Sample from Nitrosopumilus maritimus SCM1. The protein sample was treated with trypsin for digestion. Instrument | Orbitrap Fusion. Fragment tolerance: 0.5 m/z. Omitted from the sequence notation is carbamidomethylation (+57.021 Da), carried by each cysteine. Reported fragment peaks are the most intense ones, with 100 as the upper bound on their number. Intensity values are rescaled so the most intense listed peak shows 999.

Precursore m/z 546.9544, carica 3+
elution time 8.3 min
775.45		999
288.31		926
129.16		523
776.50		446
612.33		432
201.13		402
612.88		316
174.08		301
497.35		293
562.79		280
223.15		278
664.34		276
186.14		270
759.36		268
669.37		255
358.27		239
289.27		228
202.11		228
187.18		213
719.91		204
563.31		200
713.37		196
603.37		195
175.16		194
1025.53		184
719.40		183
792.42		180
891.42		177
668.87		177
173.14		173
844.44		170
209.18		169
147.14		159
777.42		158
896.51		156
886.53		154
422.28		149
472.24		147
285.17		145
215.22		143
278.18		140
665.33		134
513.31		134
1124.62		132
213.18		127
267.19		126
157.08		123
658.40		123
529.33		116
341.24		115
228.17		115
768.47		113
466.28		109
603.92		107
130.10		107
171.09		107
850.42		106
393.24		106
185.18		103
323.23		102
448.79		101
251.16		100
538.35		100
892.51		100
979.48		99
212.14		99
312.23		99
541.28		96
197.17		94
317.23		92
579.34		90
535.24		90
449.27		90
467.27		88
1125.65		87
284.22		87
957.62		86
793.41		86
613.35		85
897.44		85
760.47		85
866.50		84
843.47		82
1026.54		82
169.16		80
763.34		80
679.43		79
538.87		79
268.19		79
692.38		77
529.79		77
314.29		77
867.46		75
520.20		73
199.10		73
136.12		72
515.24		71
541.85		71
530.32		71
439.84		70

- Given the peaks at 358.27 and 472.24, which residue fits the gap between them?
  For a gap of 113.97, the match is asparagine (N), with residue mass 114.04.

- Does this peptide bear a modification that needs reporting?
  No modifications to list.

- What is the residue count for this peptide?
  Residue count: 15.

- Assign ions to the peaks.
  147.14 → y1 +K
358.27 → y3 +PN
472.24 → y4 +N
658.40 → y6 +SV
759.36 → y7 +T
896.51 → y8 +H
448.79 → y8++
1025.53 → y9 +E
513.31 → y9++
1124.62 → y10 +V
562.79 → y10++
612.33 → y11++ +V
668.87 → y12++ +I
719.40 → y13++ +T
515.24 → b5
129.16 → y1-H2O
341.24 → y3-NH3
439.84 → y8-H2O++
285.17 → b3-H2O
174.08 → a2
541.28 → precursor-H2O+++
760.47 → y7 13C
897.44 → y8 13C
1026.54 → y9 13C
1125.65 → y10 13C

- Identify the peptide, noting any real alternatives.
  NSTIVVEHTSVNPNK
Reliability: almost certain, 99%
Not ruled out: n/a

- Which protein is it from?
  Arginine--tRNA ligase (argS, A9A493), residues 116 to 130.

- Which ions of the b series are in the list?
  b5.

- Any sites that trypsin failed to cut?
  None were missed.